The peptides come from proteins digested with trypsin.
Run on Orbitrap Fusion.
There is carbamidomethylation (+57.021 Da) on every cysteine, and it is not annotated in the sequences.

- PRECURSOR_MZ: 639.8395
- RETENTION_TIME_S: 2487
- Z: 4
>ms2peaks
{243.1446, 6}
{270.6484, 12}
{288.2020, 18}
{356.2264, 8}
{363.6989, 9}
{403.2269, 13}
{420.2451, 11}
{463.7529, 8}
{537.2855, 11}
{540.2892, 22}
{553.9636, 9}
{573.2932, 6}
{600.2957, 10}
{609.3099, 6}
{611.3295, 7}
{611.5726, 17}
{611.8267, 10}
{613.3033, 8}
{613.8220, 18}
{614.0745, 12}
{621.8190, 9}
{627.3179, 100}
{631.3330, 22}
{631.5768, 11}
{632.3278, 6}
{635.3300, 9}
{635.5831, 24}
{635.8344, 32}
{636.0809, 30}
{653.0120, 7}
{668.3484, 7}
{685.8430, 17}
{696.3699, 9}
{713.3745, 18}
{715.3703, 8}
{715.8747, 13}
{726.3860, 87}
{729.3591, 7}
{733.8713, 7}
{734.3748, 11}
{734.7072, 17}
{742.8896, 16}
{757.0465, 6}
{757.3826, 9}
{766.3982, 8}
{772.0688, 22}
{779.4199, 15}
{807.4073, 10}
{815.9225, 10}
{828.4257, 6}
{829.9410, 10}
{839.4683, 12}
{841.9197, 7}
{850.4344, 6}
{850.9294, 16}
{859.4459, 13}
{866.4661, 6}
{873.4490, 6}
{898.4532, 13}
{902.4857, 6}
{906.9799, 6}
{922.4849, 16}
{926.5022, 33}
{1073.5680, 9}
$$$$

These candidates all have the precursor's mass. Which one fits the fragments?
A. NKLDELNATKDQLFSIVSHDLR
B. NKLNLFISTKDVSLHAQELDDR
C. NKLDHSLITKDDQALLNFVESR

Option A.

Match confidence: confident
Fragment matches: y(2) at 288.2020; y(3) at 403.2269; y(4) at 540.2892; y(4)++ at 270.6484; y(5) at 627.3179; y(6) at 726.3860; y(6)++ at 363.6989; y(7) at 839.4683; y(7)++ at 420.2451; y(8) at 926.5022; y(8)++ at 463.7529; y(9) at 1073.5680; y(9)++ at 537.2855; y(12)++ at 715.3703; y(13)++ at 779.4199; y(14)++ at 829.9410; y(16)++ at 922.4849; y(17)+++ at 653.0120; y(19)+++ at 734.3748; y(20)+++ at 772.0688; y(21)++++ at 611.3295; b(2) at 243.1446; b(3) at 356.2264; b(5) at 600.2957; b(6) at 713.3745; b(8) at 898.4532; b(11)++ at 621.8190; b(12)++ at 685.8430; b(14)++ at 815.9225; b(15)++ at 859.4459; b(15)+++ at 573.2932; b(20)+++ at 757.0465; y(5)-H2O at 609.3099; b(11)-NH3++ at 613.3033; b(13)-NH3++ at 733.8713; b(14)-NH3++ at 807.4073; b(15)-H2O++ at 850.4344; b(15)-NH3++ at 850.9294; b(16)-H2O++ at 906.9799; precursor-H2O++++ at 635.3300; precursor-NH3++++ at 635.5831; precursor-NH3++++ M+1 at 635.8344; precursor-NH3++++ M+2 at 636.0809; y(12)++ M+1 at 715.8747; y(19)+++ M+1 at 734.7072; b(20)+++ M+1 at 757.3826